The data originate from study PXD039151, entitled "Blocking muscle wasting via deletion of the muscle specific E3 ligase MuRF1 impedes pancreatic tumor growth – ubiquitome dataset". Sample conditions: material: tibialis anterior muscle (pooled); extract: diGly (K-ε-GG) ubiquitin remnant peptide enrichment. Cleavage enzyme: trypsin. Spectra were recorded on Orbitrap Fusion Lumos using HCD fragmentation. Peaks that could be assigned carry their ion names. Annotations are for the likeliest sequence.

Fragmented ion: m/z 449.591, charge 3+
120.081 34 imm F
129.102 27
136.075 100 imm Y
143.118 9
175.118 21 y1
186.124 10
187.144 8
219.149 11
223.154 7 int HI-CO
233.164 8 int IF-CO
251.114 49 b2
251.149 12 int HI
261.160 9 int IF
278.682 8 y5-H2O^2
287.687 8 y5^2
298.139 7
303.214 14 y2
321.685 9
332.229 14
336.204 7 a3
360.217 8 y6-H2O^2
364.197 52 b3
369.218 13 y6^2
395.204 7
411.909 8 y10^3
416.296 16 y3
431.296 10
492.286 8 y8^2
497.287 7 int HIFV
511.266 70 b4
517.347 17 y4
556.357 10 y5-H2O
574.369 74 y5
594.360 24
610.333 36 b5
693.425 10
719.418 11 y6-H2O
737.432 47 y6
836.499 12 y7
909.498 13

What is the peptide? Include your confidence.
(ac)-AHIFVYGTLKR
Match confidence: 0.99
Competing matches: -